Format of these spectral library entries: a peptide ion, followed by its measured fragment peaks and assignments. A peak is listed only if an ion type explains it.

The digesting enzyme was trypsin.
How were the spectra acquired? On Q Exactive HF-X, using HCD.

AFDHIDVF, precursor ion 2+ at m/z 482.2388
110.073 <0.08> <immonium H>
120.083 <1.00> <immonium F>
166.089 <0.77> <y1>
191.121 <0.10> <a2>
251.154 <0.03> <int. HI>
253.096 <0.06> <int. DH>
265.158 <0.03> <y2>
350.161 <0.03> <b6++>
366.183 <0.08> <int. DHI>
443.210 <0.07> <a4>
471.205 <0.14> <b4>
556.294 <0.05> <a5>
584.291 <0.08> <b5>
699.320 <0.54> <b6>
770.393 <0.07> <a7>
798.389 <0.13> <b7>
Assignment confidence: 0.95

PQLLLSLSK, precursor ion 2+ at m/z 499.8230
101.072 <0.05> <immonium Q>
129.104 <0.18> <y1-H2O>
130.088 <0.10> <y1-NH3>
147.115 <0.21> <y1>
198.127 <0.27> <a2>
199.183 <0.04> <int. LL-CO>
201.126 <0.04> <int. LS>
216.140 <0.07> <y2-H2O>
226.122 <1.00> <b2>
227.180 <0.07> <int. LL>
234.148 <0.32> <y2>
242.152 <0.03> <int. QL>
296.201 <0.04> <int. LLS-H2O>
314.212 <0.03> <int. LLS>
339.208 <0.27> <b3>
347.232 <0.10> <y3>
355.238 <0.03> <int. QLL>
424.301 <0.03> <a4>
427.298 <0.07> <int. LLLS>
434.267 <0.25> <y4>
442.290 <0.13> <y8-H2O++>
451.298 <0.04> <y8++>
452.293 <0.13> <b4>
490.816 <0.04> <parent-H2O++>
491.309 <0.30> <parent-NH3++>
547.353 <0.23> <y5>
565.377 <0.05> <b5>
634.402 <0.07> <b6-H2O>
652.417 <0.06> <b6>
660.439 <0.31> <y6>
755.506 <0.03> <y7-H2O>
773.524 <0.80> <y7>
884.560 <0.17> <y8-NH3>
901.585 <0.28> <y8>
Assignment confidence: 0.99

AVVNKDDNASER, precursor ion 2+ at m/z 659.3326
143.120 <0.60> <a2>
171.115 <0.90> <b2>
175.121 <0.23> <y1>
214.122 <0.14> <int. VN>
243.149 <0.17> <int. NK>
270.186 <0.23> <b3>
384.230 <0.08> <b4>
391.199 <0.08> <y3>
467.723 <0.29> <y8++>
516.230 <0.12> <y9-NH3++>
524.745 <0.61> <y9++>
565.768 <0.22> <y10-NH3++>
574.279 <1.00> <y10++>
576.281 <0.28> <y5>
623.812 <0.15> <y11++>
650.820 <0.57> <parent-NH3++>
691.313 <0.28> <y6>
806.340 <0.78> <y7>
934.435 <0.46> <y8>
1031.450 <0.13> <y9-NH3>
1048.479 <0.66> <y9>
1147.553 <0.29> <y10>
Assignment confidence: 0.99